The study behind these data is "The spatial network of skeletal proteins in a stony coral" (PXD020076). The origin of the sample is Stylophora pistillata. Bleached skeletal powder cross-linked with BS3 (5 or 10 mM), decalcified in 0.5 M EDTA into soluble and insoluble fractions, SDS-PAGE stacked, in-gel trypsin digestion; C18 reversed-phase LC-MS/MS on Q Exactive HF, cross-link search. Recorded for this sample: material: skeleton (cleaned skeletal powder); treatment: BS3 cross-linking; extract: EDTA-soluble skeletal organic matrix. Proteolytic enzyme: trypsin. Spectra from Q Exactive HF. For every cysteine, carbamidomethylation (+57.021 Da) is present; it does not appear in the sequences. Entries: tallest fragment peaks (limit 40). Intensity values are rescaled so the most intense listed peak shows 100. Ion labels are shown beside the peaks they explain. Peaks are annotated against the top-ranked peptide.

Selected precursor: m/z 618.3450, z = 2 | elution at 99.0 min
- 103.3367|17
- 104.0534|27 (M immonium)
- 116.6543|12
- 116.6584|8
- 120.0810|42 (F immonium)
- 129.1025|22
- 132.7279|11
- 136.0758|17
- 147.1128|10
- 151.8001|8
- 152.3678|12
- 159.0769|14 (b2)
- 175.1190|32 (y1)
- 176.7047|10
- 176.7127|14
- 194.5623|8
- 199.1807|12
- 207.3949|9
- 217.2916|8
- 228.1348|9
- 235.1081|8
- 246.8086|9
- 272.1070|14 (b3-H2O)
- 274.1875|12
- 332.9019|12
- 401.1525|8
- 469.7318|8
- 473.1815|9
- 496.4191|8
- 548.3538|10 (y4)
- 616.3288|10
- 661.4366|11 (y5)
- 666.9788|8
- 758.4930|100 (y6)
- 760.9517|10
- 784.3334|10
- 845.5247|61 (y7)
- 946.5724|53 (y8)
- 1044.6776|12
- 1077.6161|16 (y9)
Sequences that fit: {"GTMTSPLFLIR": 0.99}
Error: +0.9 ppm
Matched intensity: 55%
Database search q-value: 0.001
Protein: EGF-like module-containing mucin-like hormone receptor-like 1 (Emr1, A0A2B4RKN8)
Location: 90-100
Taxon: Stylophora pistillata
Measured neutral mass: 1234.675 Da